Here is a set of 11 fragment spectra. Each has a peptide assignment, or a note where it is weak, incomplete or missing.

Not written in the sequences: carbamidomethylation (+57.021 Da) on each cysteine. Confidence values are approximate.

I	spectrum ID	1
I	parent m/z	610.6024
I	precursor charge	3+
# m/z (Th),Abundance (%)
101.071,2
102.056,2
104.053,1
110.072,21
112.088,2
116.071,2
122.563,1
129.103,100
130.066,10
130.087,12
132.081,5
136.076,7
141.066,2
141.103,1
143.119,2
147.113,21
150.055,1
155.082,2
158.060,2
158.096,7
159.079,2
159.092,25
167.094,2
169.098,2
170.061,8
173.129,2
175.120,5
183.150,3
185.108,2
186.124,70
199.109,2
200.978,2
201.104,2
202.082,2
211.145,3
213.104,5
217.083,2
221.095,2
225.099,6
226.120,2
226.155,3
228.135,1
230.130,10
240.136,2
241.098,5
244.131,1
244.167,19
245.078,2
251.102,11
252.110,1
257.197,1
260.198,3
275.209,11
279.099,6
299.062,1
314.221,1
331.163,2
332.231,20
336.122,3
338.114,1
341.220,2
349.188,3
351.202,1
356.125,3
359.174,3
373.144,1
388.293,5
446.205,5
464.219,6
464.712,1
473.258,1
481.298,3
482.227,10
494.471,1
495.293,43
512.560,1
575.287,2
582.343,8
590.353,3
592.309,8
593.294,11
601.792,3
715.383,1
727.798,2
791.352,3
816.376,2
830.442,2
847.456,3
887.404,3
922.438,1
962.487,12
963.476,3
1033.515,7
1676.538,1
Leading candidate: ASVSHSSMGGHGGGMGGMPK as its M+1 isotope, good, 90%
Annotation:
m/z 104.053: Imm-M
m/z 110.072: Imm-H
m/z 129.103: y(1)-H2O
m/z 130.087: y(1)-NH3
m/z 141.066: b(2)-H2O
m/z 147.113: y(1)
m/z 159.079: b(2)
m/z 226.155: y(2)-H2O
m/z 240.136: b(3)-H2O
m/z 244.167: y(2)
m/z 464.219: b(5)-H2O
m/z 464.712: y(10)++
m/z 482.227: b(5)
m/z 727.798: b(17)++
m/z 791.352: y(9)

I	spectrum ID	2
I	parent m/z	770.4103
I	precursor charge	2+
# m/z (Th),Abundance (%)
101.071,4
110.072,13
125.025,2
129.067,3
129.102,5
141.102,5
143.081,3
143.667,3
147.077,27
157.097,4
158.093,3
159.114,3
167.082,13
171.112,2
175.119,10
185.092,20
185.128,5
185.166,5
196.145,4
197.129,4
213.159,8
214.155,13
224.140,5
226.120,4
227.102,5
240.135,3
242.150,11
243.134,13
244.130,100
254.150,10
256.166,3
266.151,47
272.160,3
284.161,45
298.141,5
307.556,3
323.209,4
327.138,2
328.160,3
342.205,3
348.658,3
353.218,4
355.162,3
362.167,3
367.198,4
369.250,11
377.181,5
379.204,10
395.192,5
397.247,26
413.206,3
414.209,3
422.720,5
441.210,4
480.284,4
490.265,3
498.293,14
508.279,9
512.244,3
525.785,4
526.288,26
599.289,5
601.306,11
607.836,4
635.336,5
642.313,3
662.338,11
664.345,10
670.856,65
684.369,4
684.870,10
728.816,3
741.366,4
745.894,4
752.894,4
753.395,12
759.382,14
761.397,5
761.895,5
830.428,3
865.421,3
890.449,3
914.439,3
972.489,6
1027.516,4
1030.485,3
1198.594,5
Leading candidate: QIVPEAAAPTTESPK as its M+1 isotope, tentative, 55%; alternatively something else, tentative, 45%
Annotation:
m/z 101.071: a(1)
m/z 129.102: y(1)-H2O
m/z 214.155: a(2)
m/z 224.140: b(2)-H2O
m/z 242.150: b(2)
m/z 323.209: b(3)-H2O
m/z 662.338: y(6)
m/z 741.366: y(7)-H2O
m/z 759.382: y(7)
m/z 761.397: precursor-NH3++
m/z 761.895: precursor-NH3++ iso1
m/z 830.428: y(8)
m/z 972.489: y(10)
m/z 1198.594: y(12)

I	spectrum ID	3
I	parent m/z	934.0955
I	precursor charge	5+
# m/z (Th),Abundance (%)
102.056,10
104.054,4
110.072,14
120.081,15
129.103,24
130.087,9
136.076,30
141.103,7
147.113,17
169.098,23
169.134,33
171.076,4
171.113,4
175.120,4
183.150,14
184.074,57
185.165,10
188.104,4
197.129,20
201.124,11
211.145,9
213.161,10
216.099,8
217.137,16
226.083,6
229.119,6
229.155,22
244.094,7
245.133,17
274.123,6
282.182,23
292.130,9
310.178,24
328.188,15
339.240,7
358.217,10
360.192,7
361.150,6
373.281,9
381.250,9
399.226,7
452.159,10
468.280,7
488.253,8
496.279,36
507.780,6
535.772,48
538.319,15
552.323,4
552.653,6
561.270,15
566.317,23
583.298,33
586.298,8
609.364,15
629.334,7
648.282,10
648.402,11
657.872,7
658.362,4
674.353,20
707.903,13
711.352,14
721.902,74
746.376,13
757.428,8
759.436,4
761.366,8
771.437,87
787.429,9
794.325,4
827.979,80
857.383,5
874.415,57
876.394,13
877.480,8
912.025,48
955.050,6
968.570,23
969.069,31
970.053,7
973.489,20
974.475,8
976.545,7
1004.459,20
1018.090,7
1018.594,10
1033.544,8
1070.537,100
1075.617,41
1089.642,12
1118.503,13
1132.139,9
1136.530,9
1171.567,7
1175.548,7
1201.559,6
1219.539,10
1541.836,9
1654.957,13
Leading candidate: MILAHPDRVPLAQVLPALVDLLPLKEDYEENTPVYQCIYK as its M+2 isotope, fair, 80%; alternatively MILAHPDRVPLAQVLPALVDLLPLKEDYEEN[Deamidated]TPVYQCIYK as its M+1 isotope, speculative, 20%
Either deamidation, or the instrument picked a heavier isotope.
Annotation, assuming the first:
m/z 102.056: Imm-E
m/z 104.054: Imm-M
m/z 110.072: Imm-H
m/z 129.103: y(1)-H2O
m/z 130.087: y(1)-NH3
m/z 136.076: Imm-Y
m/z 141.103: PA-CO internal
m/z 147.113: y(1)
m/z 169.098: PA internal
m/z 169.134: VP-CO internal
m/z 183.150: PL-CO internal
m/z 185.165: VL-CO internal
m/z 188.104: NT-CO internal
m/z 197.129: VP internal
m/z 201.124: DL-CO internal
m/z 211.145: PL internal
m/z 213.161: VL internal
m/z 216.099: NT internal
m/z 217.137: a(2)
m/z 226.083: EN-H2O internal
m/z 229.119: DL internal
m/z 244.094: EN internal
m/z 245.133: b(2)
m/z 274.123: CI internal
m/z 282.182: PLA internal
m/z 292.130: YQ internal
m/z 310.178: y(2)
m/z 328.188: LVD internal
m/z 339.240: PLK internal
m/z 358.217: b(3)
m/z 360.192: PVY internal
m/z 381.250: VPLA internal
m/z 399.226: ALVD internal
m/z 452.159: YQC internal
m/z 468.280: PLKE internal
m/z 488.253: PVYQ internal
m/z 496.279: PALVD internal
m/z 535.772: y(8)++
m/z 538.319: a(5)
m/z 552.323: b(15)+++
m/z 552.653: b(15)+++ iso1
m/z 566.317: b(5)
m/z 583.298: y(4)
m/z 586.298: y(9)++
m/z 609.364: PALVDL internal
m/z 648.282: PVYQC internal
m/z 657.872: b(12)++
m/z 711.352: y(5)
m/z 721.902: b(13)++
m/z 746.376: PLKEDY internal
m/z 761.366: PVYQCI internal
m/z 771.437: b(14)++
m/z 827.979: b(15)++
m/z 857.383: y(6)-NH3
m/z 874.415: y(6)
m/z 912.025: b(17)++
m/z 968.570: b(18)++
m/z 969.069: b(18)++ iso1
m/z 973.489: y(7)
m/z 1018.090: b(19)++
m/z 1018.594: b(19)++ iso1
m/z 1070.537: y(8)
m/z 1075.617: b(20)++
m/z 1136.530: y(18)-NH3++
m/z 1654.957: b(15)

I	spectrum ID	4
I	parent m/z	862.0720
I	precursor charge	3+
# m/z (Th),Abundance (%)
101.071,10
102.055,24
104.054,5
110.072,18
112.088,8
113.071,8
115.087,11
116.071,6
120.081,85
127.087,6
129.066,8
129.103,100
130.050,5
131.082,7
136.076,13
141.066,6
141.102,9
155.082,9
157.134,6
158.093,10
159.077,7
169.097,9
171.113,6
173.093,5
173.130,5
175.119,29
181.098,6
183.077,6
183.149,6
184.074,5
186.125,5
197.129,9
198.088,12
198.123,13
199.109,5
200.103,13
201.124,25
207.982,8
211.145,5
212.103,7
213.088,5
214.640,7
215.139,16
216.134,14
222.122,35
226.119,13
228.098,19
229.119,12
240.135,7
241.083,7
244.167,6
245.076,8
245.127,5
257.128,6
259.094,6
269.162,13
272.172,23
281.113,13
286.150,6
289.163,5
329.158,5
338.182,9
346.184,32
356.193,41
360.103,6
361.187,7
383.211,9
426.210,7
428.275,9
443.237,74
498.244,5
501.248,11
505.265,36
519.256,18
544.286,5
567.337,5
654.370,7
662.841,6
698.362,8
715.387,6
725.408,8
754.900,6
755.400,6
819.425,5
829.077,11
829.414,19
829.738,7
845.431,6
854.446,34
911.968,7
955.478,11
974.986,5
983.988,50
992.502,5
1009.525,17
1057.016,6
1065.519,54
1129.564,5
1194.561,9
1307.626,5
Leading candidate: SAS[Phospho]KYGSDAQALLSDFFGTERPR as its M+1 isotope, good, 85%; alternatively S[Phospho]ASKYGSDAQALLSDFFGTERPR as its M+1 isotope, speculative, 10%
The fragments leave the site open.
Annotation, assuming the first:
m/z 101.071: Imm-Q
m/z 102.055: Imm-E
m/z 112.088: Imm-R-NH3
m/z 120.081: Imm-F
m/z 131.082: a(2)
m/z 136.076: Imm-Y
m/z 141.066: b(2)-H2O
m/z 158.093: y(1)-NH3
m/z 159.077: b(2)
m/z 173.130: LS-CO internal
m/z 175.119: y(1)
m/z 200.103: AQ internal
m/z 201.124: LS internal
m/z 214.640: y(3)++
m/z 228.098: b(3)-H3PO4
m/z 272.172: y(2)
m/z 286.150: ER internal
m/z 356.193: b(4)-H3PO4
m/z 428.275: y(3)
m/z 505.265: y(8)++
m/z 519.256: b(5)-H3PO4
m/z 662.841: y(11)++
m/z 698.362: y(6)-NH3
m/z 715.387: y(6)
m/z 754.900: y(13)++
m/z 755.400: y(13)++ iso1
m/z 829.077: precursor-H3PO4+++
m/z 829.414: precursor-H3PO4+++ iso1
m/z 845.431: y(7)-NH3
m/z 854.446: y(15)++
m/z 911.968: y(16)++
m/z 955.478: y(17)++
m/z 974.986: y(18)-H2O++
m/z 983.988: y(18)++
m/z 992.502: y(8)-NH3
m/z 1009.525: y(8)
m/z 1057.016: y(19)-NH3++
m/z 1065.519: y(19)++
m/z 1129.564: y(20)++
m/z 1194.561: y(10)-NH3

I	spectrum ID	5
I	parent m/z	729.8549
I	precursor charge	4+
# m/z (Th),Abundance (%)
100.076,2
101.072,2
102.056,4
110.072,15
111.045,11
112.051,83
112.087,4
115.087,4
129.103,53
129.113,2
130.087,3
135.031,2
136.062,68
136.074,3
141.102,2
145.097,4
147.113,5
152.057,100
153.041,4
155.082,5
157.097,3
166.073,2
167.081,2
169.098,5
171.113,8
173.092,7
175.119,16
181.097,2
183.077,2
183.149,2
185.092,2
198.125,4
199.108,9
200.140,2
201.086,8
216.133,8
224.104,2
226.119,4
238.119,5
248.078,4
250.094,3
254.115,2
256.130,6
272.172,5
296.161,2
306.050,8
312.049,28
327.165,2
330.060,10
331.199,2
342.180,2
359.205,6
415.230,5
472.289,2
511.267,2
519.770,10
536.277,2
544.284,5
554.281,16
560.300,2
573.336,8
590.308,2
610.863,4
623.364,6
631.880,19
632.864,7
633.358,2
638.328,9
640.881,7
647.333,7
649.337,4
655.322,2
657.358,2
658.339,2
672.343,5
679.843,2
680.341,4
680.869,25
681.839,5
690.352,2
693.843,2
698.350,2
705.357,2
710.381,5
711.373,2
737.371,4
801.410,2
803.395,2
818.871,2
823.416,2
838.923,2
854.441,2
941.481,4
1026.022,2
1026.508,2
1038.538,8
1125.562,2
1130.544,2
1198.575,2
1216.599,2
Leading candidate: ATSQRPSISGGSSKPTPAS[Phospho]PSGSHTISPR as its M+1 isotope, fair, 65%; alternatively ATSQRPSISGGSSKPT[Phospho]PASPSGSHTISPR as its M+1 isotope, speculative, 30%
The fragments leave the site open.
Annotation, assuming the first:
m/z 101.072: Imm-Q
m/z 110.072: Imm-H
m/z 112.087: Imm-R-NH3
m/z 129.113: Imm-R
m/z 145.097: a(2)
m/z 155.082: b(2)-H2O
m/z 173.092: b(2)
m/z 175.119: y(1)
m/z 272.172: y(2)
m/z 342.180: y(3)-NH3
m/z 359.205: y(3)
m/z 472.289: y(4)
m/z 519.770: y(10)++
m/z 544.284: b(5)
m/z 554.281: y(11)-H3PO4++
m/z 573.336: y(5)
m/z 638.328: y(13)-H3PO4++
m/z 737.371: y(15)-H3PO4++
m/z 854.441: y(8)
m/z 941.481: y(9)
m/z 1038.538: y(10)
m/z 1198.575: b(13)-H2O
m/z 1216.599: b(13)

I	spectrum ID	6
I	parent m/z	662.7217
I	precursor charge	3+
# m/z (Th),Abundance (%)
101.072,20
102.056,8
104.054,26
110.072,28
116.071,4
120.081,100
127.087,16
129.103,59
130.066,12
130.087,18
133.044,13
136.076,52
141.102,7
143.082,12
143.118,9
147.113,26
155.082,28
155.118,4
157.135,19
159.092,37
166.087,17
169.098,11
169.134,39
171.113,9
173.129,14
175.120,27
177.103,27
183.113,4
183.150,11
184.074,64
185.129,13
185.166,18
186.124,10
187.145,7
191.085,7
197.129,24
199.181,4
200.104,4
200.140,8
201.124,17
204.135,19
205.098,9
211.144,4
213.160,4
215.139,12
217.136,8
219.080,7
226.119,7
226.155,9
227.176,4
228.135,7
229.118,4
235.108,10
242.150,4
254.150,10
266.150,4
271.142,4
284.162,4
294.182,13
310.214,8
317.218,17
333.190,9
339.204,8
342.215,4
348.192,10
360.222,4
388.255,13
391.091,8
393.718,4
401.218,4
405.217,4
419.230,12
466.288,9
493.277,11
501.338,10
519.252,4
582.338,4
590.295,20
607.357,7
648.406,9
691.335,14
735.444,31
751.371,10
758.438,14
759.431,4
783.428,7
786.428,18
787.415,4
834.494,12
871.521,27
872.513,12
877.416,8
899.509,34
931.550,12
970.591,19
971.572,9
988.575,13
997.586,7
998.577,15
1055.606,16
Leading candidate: GFQTRPVLVGPVSFLALGK, firm, 99%
Annotation:
m/z 101.072: Imm-Q
m/z 120.081: Imm-F
m/z 129.103: y(1)-H2O
m/z 130.087: y(1)-NH3
m/z 147.113: y(1)
m/z 177.103: a(2)
m/z 186.124: y(2)-H2O
m/z 204.135: y(2)
m/z 205.098: b(2)
m/z 242.150: ALG internal
m/z 254.150: VGP internal
m/z 266.150: PVS-H2O internal
m/z 284.162: PVS internal
m/z 310.214: PVL internal
m/z 317.218: y(3)
m/z 348.192: SFL internal
m/z 388.255: y(4)
m/z 393.718: b(7)++
m/z 419.230: SFLA internal
m/z 466.288: y(9)++
m/z 501.338: y(5)
m/z 590.295: b(5)
m/z 648.406: y(6)
m/z 735.444: y(7)
m/z 786.428: b(7)
m/z 834.494: y(8)
m/z 899.509: b(8)
m/z 931.550: y(9)
m/z 970.591: y(10)-H2O
m/z 971.572: y(10)-NH3
m/z 988.575: y(10)
m/z 998.577: b(9)
m/z 1055.606: b(10)

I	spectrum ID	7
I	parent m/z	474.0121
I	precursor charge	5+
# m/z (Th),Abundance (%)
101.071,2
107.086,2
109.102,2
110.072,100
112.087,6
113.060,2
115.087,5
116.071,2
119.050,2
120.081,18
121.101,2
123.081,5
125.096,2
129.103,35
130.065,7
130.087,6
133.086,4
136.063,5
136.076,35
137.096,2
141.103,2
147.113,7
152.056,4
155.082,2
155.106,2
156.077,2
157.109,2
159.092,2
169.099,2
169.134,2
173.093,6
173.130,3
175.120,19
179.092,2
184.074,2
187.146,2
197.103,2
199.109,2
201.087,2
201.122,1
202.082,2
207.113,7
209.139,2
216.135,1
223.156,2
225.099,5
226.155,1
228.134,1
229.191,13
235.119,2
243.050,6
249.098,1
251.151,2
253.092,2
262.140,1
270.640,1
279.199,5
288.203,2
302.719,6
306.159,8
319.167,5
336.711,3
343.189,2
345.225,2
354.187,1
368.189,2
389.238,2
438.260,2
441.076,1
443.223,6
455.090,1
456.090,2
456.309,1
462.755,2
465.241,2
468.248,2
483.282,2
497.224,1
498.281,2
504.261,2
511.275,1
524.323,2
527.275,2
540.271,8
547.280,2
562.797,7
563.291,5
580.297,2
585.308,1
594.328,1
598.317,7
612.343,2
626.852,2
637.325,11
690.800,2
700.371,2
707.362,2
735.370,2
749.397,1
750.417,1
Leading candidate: RWS[Phospho]VSHVSNDDDHLPPHMR as its M+1 isotope, fair, 65%; alternatively RWSVS[Phospho]HVSNDDDHLPPHMR as its M+1 isotope, speculative, 30%
The fragments leave the site open.
Annotation, assuming the first:
m/z 110.072: Imm-H
m/z 112.087: Imm-R-NH3
m/z 157.109: y(1)-H2O
m/z 159.092: Imm-W
m/z 175.120: y(1)
m/z 270.640: y(4)++
m/z 306.159: y(2)
m/z 319.167: y(5)++
m/z 343.189: b(2)
m/z 368.189: b(6)-H3PO4++
m/z 443.223: y(3)
m/z 511.275: b(4)-H3PO4
m/z 540.271: y(4)
m/z 598.317: b(5)-H3PO4
m/z 637.325: y(5)
m/z 690.800: b(12)-H3PO4++
m/z 735.370: b(6)-H3PO4
m/z 750.417: y(6)

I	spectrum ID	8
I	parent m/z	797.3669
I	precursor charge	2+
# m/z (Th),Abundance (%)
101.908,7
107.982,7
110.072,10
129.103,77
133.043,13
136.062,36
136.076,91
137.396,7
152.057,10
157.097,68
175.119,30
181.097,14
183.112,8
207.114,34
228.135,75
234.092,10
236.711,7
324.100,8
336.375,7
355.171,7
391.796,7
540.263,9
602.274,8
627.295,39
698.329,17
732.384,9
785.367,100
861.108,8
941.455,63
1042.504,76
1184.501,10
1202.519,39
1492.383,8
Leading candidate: GVAYCTGVSASHNNR as its M+1 isotope, firm, 99%
Annotation:
m/z 110.072: Imm-H
m/z 129.103: a(2)
m/z 133.043: Imm-C(cam)
m/z 136.076: Imm-Y
m/z 157.097: b(2)
m/z 175.119: y(1)
m/z 228.135: b(3)
m/z 324.100: YC internal
m/z 540.263: y(4)
m/z 627.295: y(5)
m/z 698.329: y(6)
m/z 785.367: y(7)
m/z 941.455: y(9)
m/z 1042.504: y(10)

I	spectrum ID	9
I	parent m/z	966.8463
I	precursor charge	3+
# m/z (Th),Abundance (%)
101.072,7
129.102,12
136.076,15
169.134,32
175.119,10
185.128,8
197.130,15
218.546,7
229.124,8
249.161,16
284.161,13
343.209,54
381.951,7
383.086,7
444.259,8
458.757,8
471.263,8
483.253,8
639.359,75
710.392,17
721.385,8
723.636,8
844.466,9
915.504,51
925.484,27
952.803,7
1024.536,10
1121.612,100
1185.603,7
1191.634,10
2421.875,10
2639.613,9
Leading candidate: YIPPPKPAGGAAAPVSSSQPVSQAPAQPAR as its M+1 isotope, good, 85%; alternatively something else, speculative, 15%
Annotation:
m/z 101.072: Imm-Q
m/z 136.076: Imm-Y
m/z 169.134: PV-CO internal
m/z 175.119: y(1)
m/z 197.130: PV internal
m/z 249.161: a(2)
m/z 284.161: PVS internal
m/z 343.209: y(3)
m/z 471.263: b(4)
m/z 483.253: PVSQA internal
m/z 639.359: y(6)
m/z 710.392: y(7)
m/z 925.484: y(9)
m/z 1024.536: y(10)
m/z 1121.612: y(11)
m/z 1191.634: b(13)

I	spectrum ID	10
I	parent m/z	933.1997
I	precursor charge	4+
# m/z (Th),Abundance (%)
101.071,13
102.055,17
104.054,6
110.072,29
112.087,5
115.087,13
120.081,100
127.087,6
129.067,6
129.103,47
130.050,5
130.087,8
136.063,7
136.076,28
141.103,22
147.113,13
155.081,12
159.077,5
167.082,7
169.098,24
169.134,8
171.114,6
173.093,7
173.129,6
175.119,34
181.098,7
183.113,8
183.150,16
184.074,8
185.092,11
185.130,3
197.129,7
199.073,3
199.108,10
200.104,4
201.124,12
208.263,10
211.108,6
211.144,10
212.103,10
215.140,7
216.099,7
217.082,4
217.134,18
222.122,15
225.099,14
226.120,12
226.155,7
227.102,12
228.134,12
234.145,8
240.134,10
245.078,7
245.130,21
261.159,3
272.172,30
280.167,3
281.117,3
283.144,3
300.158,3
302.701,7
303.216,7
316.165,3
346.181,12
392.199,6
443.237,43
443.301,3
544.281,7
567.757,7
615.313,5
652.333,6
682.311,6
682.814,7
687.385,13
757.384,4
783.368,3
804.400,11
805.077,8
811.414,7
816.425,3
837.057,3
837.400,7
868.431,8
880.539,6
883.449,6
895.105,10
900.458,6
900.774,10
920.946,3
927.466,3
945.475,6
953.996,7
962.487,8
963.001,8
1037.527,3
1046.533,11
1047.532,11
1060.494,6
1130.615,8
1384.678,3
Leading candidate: INPTTTEPFFAPFLTLNSSVS[Phospho]PVQDEEPASEKR as its M+1 isotope, tentative, 45%; alternatively INPTTTEPFFAPFLTLNSS[Phospho]VSPVQDEEPASEKR as its M+1 isotope, speculative, 15%; alternatively INPTTTEPFFAPFLTLNS[Phospho]SVSPVQDEEPASEKR as its M+1 isotope, speculative, 15%; alternatively something else, speculative, 25%
The fragments leave the site open.
Annotation, assuming the first:
m/z 101.071: Imm-Q
m/z 102.055: Imm-E
m/z 112.087: Imm-R-NH3
m/z 120.081: Imm-F
m/z 175.119: y(1)
m/z 211.108: b(2)-NH3
m/z 228.134: b(2)
m/z 303.216: y(2)
m/z 687.385: y(6)
m/z 757.384: b(7)
m/z 816.425: y(7)
m/z 837.400: y(22)+++
m/z 920.946: y(17)-H3PO4++
m/z 927.466: y(8)-H2O
m/z 945.475: y(8)
m/z 1060.494: y(9)
m/z 1384.678: y(12)

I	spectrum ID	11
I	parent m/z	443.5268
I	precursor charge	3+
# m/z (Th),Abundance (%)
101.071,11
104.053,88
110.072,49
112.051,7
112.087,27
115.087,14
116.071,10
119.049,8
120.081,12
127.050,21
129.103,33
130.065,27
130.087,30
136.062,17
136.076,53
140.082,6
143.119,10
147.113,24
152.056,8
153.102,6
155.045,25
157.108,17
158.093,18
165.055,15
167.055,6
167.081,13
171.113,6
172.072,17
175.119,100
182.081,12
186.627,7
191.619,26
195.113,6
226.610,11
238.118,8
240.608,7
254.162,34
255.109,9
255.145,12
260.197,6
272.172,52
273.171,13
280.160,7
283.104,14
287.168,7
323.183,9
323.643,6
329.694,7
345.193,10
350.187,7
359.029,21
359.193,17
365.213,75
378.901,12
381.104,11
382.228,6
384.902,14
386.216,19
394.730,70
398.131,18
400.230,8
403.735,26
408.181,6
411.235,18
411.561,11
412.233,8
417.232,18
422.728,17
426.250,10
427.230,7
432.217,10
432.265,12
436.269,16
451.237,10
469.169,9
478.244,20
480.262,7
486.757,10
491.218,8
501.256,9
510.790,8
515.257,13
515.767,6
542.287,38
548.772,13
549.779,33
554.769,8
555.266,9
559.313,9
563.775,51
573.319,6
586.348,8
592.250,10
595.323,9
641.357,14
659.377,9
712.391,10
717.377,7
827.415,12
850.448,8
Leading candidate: MS[Phospho]GQDAVMRPR as its M+1 isotope, firm, 99%
Annotation:
m/z 101.071: Imm-Q
m/z 104.053: Imm-M
m/z 112.087: Imm-R-NH3
m/z 157.108: y(1)-H2O
m/z 158.093: y(1)-NH3
m/z 175.119: y(1)
m/z 254.162: y(2)-H2O
m/z 255.145: y(2)-NH3
m/z 272.172: y(2)
m/z 280.160: y(4)++
m/z 329.694: y(5)++
m/z 365.213: y(6)++
m/z 422.728: y(7)++
m/z 478.244: y(8)-NH3++
m/z 486.757: y(8)++
m/z 542.287: y(4)-NH3
m/z 549.779: y(10)-H3PO4++
m/z 559.313: y(4)
m/z 641.357: y(5)-NH3
m/z 712.391: y(6)-NH3
m/z 827.415: y(7)-NH3

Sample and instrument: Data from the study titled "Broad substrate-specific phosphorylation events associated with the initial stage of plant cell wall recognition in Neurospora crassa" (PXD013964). organism=Neurospora crassa. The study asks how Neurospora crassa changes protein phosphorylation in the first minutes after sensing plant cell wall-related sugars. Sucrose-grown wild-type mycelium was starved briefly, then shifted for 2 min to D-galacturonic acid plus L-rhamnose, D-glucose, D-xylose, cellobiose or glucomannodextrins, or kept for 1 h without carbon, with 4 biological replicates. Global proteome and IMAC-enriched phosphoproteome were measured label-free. Peptides were produced with trypsin as the protease. Instrument: Q Exactive.